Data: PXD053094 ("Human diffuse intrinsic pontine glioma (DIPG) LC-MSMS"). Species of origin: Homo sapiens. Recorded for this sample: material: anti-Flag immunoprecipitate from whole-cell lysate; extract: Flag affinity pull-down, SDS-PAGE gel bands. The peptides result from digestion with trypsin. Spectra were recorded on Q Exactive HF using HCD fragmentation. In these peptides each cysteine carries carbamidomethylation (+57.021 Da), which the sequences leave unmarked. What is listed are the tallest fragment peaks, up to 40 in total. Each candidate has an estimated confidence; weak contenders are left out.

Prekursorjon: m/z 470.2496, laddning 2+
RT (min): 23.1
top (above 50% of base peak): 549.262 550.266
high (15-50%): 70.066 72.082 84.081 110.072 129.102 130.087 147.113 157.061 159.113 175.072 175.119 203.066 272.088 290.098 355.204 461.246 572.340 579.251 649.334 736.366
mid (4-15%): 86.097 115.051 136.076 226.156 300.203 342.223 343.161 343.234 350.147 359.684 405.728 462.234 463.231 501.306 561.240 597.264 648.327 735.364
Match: ETHASAPVK
P(correct): 99%
Modified residues: none
Elemental formula: C40H66N12O14
Theoretical neutral mass: 938.4821 Da
Matched intensity: 39%
Cleavages seen: 6 of 8
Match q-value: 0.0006
Order taken from the database: S5-A6, P7-V8
Ion assignments: 70.066 [imm P], 72.082 [imm V], 84.081 [imm K-NH3], 110.072 [imm H], 129.102 [y1-H2O], 130.087 [y1-NH3], 147.113 [y1], 343.234 [y3], 350.147 [b3-H2O], 355.204 [y7(2+)], 405.728 [y8(2+)], 461.246 [parent-H2O(2+)], 501.306 [y5], 572.340 [y6], 579.251 [b6-H2O], 597.264 [b6]